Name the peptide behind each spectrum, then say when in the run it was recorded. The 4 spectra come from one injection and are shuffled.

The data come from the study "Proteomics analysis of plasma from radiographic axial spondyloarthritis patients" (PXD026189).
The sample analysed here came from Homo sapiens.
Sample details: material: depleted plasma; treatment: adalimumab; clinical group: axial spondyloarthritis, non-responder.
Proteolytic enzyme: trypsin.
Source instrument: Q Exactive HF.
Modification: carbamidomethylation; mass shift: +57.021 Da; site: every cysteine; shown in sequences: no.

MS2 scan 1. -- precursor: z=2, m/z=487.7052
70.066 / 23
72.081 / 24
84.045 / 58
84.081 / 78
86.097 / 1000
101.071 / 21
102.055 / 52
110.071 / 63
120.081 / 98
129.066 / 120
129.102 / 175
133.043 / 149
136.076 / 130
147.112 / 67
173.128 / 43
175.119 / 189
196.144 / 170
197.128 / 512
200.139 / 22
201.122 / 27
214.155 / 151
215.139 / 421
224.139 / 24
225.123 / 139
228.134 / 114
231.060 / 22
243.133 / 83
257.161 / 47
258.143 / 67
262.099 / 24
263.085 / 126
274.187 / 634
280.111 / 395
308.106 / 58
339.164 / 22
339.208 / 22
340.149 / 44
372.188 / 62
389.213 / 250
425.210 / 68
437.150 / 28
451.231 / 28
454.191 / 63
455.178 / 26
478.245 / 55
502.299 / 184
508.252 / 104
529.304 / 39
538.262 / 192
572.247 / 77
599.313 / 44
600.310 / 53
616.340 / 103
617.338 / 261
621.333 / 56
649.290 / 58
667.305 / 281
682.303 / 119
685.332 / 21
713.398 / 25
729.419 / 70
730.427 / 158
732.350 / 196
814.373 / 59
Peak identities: 84.045 = imm. E-H2O; 102.055 = imm. E; 120.081 = imm. F; 133.043 = a1; 175.119 = y1; 280.111 = a2; 308.106 = b2; 437.150 = b3; 451.231 = y3; 538.262 = y4; 649.290 = y5-H2O; 667.305 = y5; 814.373 = y6
Possible sequences:
* CFESFER, probability 99%
RT: 36.1 min

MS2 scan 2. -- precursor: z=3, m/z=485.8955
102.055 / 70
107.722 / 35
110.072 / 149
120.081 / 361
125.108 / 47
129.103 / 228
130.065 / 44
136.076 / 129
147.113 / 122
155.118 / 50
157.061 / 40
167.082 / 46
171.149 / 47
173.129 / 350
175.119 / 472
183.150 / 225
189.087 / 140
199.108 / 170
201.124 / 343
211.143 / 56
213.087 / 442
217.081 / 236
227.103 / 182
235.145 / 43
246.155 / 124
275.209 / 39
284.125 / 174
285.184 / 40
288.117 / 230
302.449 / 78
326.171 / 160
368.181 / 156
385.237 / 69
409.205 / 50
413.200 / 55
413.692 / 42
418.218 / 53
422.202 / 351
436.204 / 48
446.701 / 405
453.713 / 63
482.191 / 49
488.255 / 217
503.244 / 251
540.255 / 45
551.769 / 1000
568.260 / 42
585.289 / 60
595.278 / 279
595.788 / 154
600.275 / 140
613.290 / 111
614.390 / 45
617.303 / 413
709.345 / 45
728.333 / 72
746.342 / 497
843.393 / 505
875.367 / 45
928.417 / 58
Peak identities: 102.055 = imm. E; 175.119 = y1; 189.087 = a2; 217.081 = b2; 246.155 = y2; 284.125 = int(DAP); 288.117 = b3; 326.171 = int(PDL); 413.200 = y7-H2O++; 413.692 = y7-NH3++; 422.202 = y7++; 482.191 = b5-H2O; 488.255 = y4; 585.289 = a6; 595.278 = b6-H2O; 600.275 = y5-NH3; 613.290 = b6; 617.303 = y5; 728.333 = y6-H2O; 746.342 = y6; 843.393 = y7
Possible sequences:
* TDAPDLPEENQAR, probability 99%
RT: 33.0 min

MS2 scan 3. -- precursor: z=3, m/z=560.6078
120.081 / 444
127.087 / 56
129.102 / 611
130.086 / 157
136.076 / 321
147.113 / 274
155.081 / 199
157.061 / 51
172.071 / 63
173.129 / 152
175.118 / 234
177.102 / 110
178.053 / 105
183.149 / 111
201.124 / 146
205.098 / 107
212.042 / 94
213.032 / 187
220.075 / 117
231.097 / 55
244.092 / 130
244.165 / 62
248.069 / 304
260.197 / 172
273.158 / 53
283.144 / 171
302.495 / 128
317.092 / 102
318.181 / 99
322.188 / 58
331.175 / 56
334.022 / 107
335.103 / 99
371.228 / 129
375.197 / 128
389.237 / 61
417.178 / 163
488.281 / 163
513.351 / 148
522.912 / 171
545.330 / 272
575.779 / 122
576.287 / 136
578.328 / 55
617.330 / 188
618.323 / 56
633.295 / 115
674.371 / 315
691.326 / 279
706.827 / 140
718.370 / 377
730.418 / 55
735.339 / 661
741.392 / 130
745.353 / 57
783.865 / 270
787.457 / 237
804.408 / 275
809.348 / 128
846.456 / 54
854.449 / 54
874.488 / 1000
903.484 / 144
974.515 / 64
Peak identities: 120.081 = imm. F; 175.118 = y1; 183.149 = a2; 375.197 = y3; 417.178 = int(PGFD); 488.281 = y4; 522.912 = y14+++; 575.779 = y10++; 617.330 = y5; 633.295 = y11++; 706.827 = y12++; 718.370 = y6; 735.339 = y13++; 783.865 = y14++; 846.456 = y7; 903.484 = y8
Possible sequences:
* LPGFDSCGKTEIAER, probability 99%
RT: 41.8 min

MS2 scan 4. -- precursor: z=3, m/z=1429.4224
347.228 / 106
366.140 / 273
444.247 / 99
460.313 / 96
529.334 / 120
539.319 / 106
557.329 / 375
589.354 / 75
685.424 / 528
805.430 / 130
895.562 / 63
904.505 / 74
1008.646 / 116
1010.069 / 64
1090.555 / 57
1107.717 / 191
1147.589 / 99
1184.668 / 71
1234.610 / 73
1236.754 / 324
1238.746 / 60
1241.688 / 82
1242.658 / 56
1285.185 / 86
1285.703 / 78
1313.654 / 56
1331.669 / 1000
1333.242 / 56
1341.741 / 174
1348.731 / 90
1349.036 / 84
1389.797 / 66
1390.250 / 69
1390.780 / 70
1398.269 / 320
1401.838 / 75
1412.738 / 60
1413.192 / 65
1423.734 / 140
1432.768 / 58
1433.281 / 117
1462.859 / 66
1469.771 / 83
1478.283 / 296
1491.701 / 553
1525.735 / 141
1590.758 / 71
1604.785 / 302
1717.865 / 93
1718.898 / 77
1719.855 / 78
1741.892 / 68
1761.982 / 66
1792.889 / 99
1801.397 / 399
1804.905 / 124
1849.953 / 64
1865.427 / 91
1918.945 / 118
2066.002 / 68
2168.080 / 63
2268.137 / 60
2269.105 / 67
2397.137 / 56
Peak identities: 347.228 = y3; 444.247 = b4; 460.313 = y4; 529.334 = a5; 539.319 = b5-H2O; 557.329 = b5; 589.354 = y5; 685.424 = b6; 805.430 = y7; 895.562 = b8; 904.505 = y8; 1008.646 = b9; 1010.069 = b18++; 1090.555 = y10; 1107.717 = b10; 1147.589 = y11; 1184.668 = b21++; 1234.610 = y12; 1236.754 = b11; 1241.688 = b22++; 1285.185 = b23++; 1313.654 = y13-H2O; 1331.669 = y13; 1333.242 = b24-NH3++; 1341.741 = b24++; 1398.269 = b25++; 1423.734 = prec-NH3+++; 1462.859 = b13; 1469.771 = b26-NH3++; 1478.283 = b26++; 1491.701 = y14; 1525.735 = y28++; 1604.785 = y15; 1717.865 = y16; 1761.982 = b16; 1792.889 = y33-NH3++; 1801.397 = y33++; 1804.905 = y17; 1865.427 = y34++; 1918.945 = y18; 2066.002 = y19; 2268.137 = y21; 2397.137 = y22
Possible sequences:
* KDTVIKPLLVEPEGLEKETTFNSLLCPSGGEVSEELSLK, probability 99%
RT: 79.9 min